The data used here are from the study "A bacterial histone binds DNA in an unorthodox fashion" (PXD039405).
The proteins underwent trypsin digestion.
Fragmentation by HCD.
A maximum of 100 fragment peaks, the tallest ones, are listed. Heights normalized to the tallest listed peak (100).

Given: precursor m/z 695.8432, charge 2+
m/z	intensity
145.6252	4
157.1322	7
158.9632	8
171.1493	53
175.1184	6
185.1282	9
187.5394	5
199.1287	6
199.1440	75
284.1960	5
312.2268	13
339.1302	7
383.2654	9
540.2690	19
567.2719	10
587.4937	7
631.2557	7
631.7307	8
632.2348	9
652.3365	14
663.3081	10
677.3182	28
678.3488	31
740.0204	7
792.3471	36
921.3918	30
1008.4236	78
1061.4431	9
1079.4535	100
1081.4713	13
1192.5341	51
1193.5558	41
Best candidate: VVIASEDTEQGSR
ID confidence: almost certain
Chemical formula: C56H95N17O24
Error: -1.3 ppm
Explained intensity: 71%
Bonds covered: 7 of 12
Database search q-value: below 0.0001
Taxon: Bdellovibrio bacteriovorus
Measured neutral mass: 1389.672 Da
Assignments: 157.1322 -> internal IA-CO; 171.1493 -> a2; 175.1184 -> y1; 185.1282 -> internal IA; 199.1440 -> b2; 284.1960 -> internal VIA; 312.2268 -> b3; 383.2654 -> b4; 677.3182 -> y6; 792.3471 -> y7; 921.3918 -> y8; 1008.4236 -> y9; 1061.4431 -> y10-H2O; 1079.4535 -> y10; 1192.5341 -> y11